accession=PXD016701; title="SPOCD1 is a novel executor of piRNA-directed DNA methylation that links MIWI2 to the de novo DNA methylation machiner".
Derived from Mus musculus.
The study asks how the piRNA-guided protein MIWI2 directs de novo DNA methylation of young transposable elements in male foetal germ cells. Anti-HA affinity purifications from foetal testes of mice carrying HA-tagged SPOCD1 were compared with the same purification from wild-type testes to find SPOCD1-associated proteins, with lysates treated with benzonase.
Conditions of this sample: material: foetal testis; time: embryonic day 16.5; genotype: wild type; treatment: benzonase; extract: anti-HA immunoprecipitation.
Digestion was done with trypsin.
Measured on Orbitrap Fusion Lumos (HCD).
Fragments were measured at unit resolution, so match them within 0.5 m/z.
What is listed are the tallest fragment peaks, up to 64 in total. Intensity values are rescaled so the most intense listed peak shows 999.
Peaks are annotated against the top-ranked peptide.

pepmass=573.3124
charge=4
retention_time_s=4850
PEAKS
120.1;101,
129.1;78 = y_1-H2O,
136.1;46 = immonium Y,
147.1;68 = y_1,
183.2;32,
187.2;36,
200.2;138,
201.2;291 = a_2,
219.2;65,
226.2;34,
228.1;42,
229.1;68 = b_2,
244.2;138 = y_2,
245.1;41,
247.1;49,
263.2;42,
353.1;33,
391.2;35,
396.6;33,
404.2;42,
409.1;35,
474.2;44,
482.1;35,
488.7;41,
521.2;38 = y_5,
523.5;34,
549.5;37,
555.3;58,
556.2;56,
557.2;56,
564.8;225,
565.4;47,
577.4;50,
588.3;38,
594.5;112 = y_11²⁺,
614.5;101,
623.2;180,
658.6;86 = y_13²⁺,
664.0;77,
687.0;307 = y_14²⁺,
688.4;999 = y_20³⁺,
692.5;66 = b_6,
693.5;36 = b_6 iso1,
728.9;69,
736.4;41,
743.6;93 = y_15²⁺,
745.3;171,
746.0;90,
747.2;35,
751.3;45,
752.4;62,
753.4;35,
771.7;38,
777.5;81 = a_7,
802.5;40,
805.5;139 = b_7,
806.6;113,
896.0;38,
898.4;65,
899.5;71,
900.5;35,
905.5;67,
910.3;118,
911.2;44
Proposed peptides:
- DIPRPILLGAGPNRPSDGGYPK (0.99)
Mods: none
Formula: C102H164N30O30
Share of listed intensity explained: 47%
From protein: von Willebrand factor A domain-containing protein 5A (AW551984, Q8BGF0)
Organism: Mus musculus
Neutral mass: 2289.220 Da
Order not shown by the fragments: D1-I2, P3-I6, A10-G11, P12-D17, G18-Y20